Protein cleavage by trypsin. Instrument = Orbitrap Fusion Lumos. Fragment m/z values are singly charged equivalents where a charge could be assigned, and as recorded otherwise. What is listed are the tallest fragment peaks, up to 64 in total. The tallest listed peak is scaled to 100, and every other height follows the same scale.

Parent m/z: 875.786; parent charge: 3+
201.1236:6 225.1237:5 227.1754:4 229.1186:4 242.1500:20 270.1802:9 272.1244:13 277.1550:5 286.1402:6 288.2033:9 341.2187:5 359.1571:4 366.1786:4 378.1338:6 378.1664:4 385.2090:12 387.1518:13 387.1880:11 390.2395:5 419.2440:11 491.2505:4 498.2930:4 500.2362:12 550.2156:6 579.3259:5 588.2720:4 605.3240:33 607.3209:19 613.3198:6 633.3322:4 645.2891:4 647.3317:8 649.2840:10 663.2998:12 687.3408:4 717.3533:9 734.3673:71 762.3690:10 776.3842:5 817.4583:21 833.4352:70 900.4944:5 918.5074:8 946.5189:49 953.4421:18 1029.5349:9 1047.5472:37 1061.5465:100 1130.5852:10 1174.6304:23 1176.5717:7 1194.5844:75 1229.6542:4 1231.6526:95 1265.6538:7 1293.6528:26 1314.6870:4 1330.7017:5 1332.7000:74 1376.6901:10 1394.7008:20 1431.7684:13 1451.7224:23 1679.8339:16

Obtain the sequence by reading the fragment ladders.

The precursor, m/z 875.786 with charge state 3+, has neutral mass 2624.336 Da.

y ladder, read from the C-terminal end, beginning with water plus a proton (19.018):
y2 288.2033: +269.1855 = a gap that fits L/I + R (order open)
y3 419.2440: +131.0407 = M
y4 605.3240: +186.0800 = W
y5 734.3673: +129.0433 = E
y6 833.4352: +99.0679 = V
y7 946.5189: +113.0837 = L/I
y8 1061.5465: +115.0276 = D
y9 1174.6304: +113.0839 = L/I
y10 1231.6526: +57.0222 = G
y11 1332.7000: +101.0474 = T
y12 1431.7684: +99.0684 = V
Gap between the last y ion and the whole peptide (MH+): 1193.58 = an unread stretch

b series | from N-terminus | start H+ (1.007):
b2 242.1500: +241.1427 = a gap that fits L/I + Q (order open)
b3 341.2187: +99.0687 = V
b5 607.3209: +266.1022 = a gap that fits E + H (order open)
b7 817.4583: +210.1374 = a gap that fits L/I + P (order open)
b8 918.5074: +101.0491 = T
b9 1047.5472: +129.0398 = E
b10 1194.5844: +147.0372 = M(+15.99)
b11 1293.6528: +99.0684 = V
b12 1394.7008: +101.0480 = T
b13 1451.7224: +57.0216 = G
b15 1679.8339: +228.1115 = a gap that fits D + L/I, or E + V, or M + P (order open)

Sequence with mass gaps: <241.1427>V<266.1022><210.1374>TEM(ox)VTGLDLVEWM<269.1855>. Any L could be I.

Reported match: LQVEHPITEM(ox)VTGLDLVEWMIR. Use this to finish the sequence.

LQ weighs 241.143, for the gap of 241.1427.
EH weighs 266.102, for the gap of 266.1022.
PI weighs 210.137, for the gap of 210.1374.
IR weighs 269.185, for the gap of 269.1855.
Peptide mass: 2624.334 Da (calculated).

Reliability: very high
Ions assigned: {"y8": 1061.55, "y10": 1231.65, "b10": 1194.58, "y11": 1332.70, "y5": 734.37, "y6": 833.44, "y7": 946.52, "b9": 1047.55, "y4": 605.32, "b11": 1293.65, "b13": 1451.72, "y9": 1174.63, "b7": 817.46, "b2": 242.15, "b12": 1394.70, "b5": 607.32, "b15": 1679.83, "y12": 1431.77, "y3": 419.24, "int(TGLD)": 387.19, "b10-CH4SO": 1130.59, "b12-H2O": 1376.69, "y2": 288.20, "b13-H2O^2+": 717.35, "b9-H2O": 1029.53, "b8": 918.51, "b11^2+": 647.33, "b10-H2O": 1176.57, "a11": 1265.65, "int(VT)": 201.12, "int(GLD)": 286.14, "int(TEM(ox))": 378.13, "a5": 579.33, "b8-H2O": 900.49, "b2-NH3": 225.12, "b12-CH4SO": 1330.70, "b3": 341.22, "b11-CH4SO": 1229.65, "int(VE)": 229.12, "y11-H2O": 1314.69, "int(PITEM(ox))": 588.27, "b6-NH3": 687.34, "int(VEH)": 366.18}